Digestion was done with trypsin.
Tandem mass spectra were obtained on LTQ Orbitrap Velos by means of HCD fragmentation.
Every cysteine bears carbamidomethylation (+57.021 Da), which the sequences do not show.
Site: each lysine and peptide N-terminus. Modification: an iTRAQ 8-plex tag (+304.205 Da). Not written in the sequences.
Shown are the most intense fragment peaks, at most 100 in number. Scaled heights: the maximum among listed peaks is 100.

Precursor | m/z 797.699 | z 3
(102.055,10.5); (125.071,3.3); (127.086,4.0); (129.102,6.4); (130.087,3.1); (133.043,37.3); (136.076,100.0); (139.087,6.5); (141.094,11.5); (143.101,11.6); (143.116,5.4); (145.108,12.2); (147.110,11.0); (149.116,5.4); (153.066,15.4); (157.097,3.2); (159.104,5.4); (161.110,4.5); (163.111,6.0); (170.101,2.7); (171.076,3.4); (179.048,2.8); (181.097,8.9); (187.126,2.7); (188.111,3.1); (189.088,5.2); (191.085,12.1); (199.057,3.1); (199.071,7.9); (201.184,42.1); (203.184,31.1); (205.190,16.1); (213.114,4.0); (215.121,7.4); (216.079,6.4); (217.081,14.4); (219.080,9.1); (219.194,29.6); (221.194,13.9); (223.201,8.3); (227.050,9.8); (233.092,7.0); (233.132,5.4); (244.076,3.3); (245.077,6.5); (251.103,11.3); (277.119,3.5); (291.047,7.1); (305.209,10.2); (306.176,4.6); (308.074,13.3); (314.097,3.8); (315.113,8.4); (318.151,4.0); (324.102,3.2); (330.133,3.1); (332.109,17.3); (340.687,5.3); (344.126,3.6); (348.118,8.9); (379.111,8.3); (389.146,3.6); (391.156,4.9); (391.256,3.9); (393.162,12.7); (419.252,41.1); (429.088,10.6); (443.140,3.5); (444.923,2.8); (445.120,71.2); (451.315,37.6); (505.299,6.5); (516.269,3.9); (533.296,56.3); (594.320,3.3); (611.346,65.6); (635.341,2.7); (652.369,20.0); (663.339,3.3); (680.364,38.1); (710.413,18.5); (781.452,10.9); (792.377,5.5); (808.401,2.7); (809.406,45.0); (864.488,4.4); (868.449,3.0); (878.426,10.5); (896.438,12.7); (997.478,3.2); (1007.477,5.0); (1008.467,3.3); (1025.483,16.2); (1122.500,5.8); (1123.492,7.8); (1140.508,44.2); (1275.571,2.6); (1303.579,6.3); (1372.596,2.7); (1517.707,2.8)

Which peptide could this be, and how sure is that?
NNFESEDYCM(+15.99)AVCK
Probability: 0.99

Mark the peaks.
136.076 is Imm-Y, 611.346 is y2, 533.296 is b2, 809.406 is b4, 1140.508 is b7, 419.252 is b1, 680.364 is b3, 451.315 is y1, 133.043 is Imm-C(cam), 652.369 is a3, 710.413 is y3, 332.109 is internal SED, 1025.483 is b6, 217.081 is internal ES, 308.074 is internal CM(+15.99), 896.438 is b5, 191.085 is internal M(+15.99)A-CO, 781.452 is y4, 878.426 is b5-H2O, 102.055 is Imm-E, 305.209 is intact tag, 219.080 is internal M(+15.99)A, 379.111 is internal CM(+15.99)A, 199.071 is internal ES-H2O, 1123.492 is b7-H2O 13C, 245.077 is internal ED, 505.299 is a2, 1303.579 is b8, 1122.500 is b7-H2O, 792.377 is b4-NH3, 189.088 is internal ES-CO, 1007.477 is b6-H2O, 391.156 is internal NFE, 306.176 is y2 2+, 864.488 is y5-CH4SO, 318.151 is internal M(+15.99)AV, 516.269 is b2-NH3, 391.256 is a1, 314.097 is internal SED-H2O, 277.119 is internal FE, 1008.467 is b6-H2O 13C, 663.339 is b3-NH3, 594.320 is y2-NH3, 997.478 is a6, 324.102 is internal YC, 868.449 is a5, 1275.571 is a8

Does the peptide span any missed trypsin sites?
The peptide contains none.

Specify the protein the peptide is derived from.
Amyloid beta precursor like protein 2 (Aplp2, P15943, Rattus norvegicus), residues 350 to 363.